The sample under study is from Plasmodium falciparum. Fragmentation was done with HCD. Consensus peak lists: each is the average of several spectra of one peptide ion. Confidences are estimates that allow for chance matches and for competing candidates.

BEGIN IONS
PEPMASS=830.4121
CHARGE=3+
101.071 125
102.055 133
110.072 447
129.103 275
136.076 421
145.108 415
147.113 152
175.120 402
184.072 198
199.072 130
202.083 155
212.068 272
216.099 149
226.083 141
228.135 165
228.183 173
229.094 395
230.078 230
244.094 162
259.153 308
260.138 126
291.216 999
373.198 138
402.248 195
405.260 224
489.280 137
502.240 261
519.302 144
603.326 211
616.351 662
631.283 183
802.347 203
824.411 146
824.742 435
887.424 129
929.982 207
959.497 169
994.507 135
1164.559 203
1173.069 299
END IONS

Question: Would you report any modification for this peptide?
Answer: Yes - an iTRAQ 4-plex tag on the N-terminus and an iTRAQ 4-plex tag on K11.

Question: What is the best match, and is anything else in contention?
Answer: {"(itraq4)-NNEEGNLNNDK(itraq4)ENINSNIR": "confident, 99%"}

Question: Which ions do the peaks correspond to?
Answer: immonium E 102.055, cleaved tag 145.108, y1 175.120, b1 259.153, b2 373.198, y3 402.248, y4 489.280, b3 502.240, y5 603.326, y9(2+) 616.351, b4 631.283, b6 802.347, parent-H2O(3+) 824.411, parent-NH3(3+) 824.742, b13(2+) 887.424, y15(2+) 929.982, y8 959.497, y16(2+) 994.507